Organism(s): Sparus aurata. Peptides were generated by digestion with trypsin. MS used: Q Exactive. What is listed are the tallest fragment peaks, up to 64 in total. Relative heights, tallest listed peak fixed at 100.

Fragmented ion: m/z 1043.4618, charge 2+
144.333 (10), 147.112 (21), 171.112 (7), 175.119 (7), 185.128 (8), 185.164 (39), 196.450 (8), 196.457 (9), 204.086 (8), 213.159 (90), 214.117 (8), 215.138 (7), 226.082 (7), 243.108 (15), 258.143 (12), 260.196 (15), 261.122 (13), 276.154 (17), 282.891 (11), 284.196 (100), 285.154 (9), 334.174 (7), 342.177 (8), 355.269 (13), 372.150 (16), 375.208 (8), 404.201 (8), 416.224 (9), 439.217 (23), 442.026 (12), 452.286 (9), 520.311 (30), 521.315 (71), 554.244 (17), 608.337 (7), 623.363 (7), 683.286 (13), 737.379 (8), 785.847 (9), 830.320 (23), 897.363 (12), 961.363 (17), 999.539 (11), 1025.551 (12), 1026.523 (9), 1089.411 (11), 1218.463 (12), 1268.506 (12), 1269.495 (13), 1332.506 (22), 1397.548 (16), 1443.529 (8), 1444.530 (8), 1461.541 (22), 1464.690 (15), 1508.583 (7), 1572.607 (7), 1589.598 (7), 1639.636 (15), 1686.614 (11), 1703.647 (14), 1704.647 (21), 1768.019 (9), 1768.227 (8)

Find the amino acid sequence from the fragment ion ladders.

The precursor is at m/z 1043.4618, its charge is 2+, and its neutral mass is 2084.909 Da.

y ions: C-terminus first, starting mass water plus a proton (19.018):
y1 147.112: +128.094 = K
y2 276.154: +129.042 = E
y3 439.217: +163.063 = Y
y4 554.244: +115.027 = D
y5 683.286: +129.042 = E
y6 830.320: +147.034 = M(+15.99)
y7 961.363: +131.043 = M
y8 1089.411: +128.048 = Q
y9 1218.463: +129.052 = E
y10 1332.506: +114.043 = N
y11 1461.541: +129.035 = E
y12 1589.598: +128.057 = Q
y13 1703.647: +114.049 = N
Beyond the last y ion, up to the whole peptide (MH+): 382.27 = unidentified residues

b ladder, read from the N-terminal end, beginning with a proton (1.007):
b2 213.159: +212.152 = a mass that would fit L/I + V
b3 284.196: +71.037 = A

Joining the ladders at b 284.196 and y 1703.647: 99.08 = V

Combined: <212.152>AVNQENEQMM(ox)EDYEK. These steps give only the mass of each gap.

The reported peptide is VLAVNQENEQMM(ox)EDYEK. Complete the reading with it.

212.152: VL, 212.152 by calculation
Peptide mass: 2084.903 Da (calculated).

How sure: probable, 95%
Identified fragments:
147.112  y1
276.154  y2
439.217  y3
554.244  y4
683.286  y5
830.320  y6
961.363  y7
1089.411  y8
1218.463  y9
1332.506  y10
1461.541  y11
1589.598  y12
1703.647  y13
213.159  b2
284.196  b3
258.143  y2-H2O
897.363  y7-CH4SO
1268.506  y10-CH4SO
1397.548  y11-CH4SO
1443.529  y11-H2O
1444.530  y11-NH3
1686.614  y13-NH3
608.337  b6-NH3
737.379  b7-NH3
185.164  a2
171.112  internal-AV
185.128  internal-LA
214.117  internal-VN
243.108  internal-NQ
285.154  internal-AVN
342.177  internal-VNQ
372.150  internal-NQE
1704.647  y13 iso1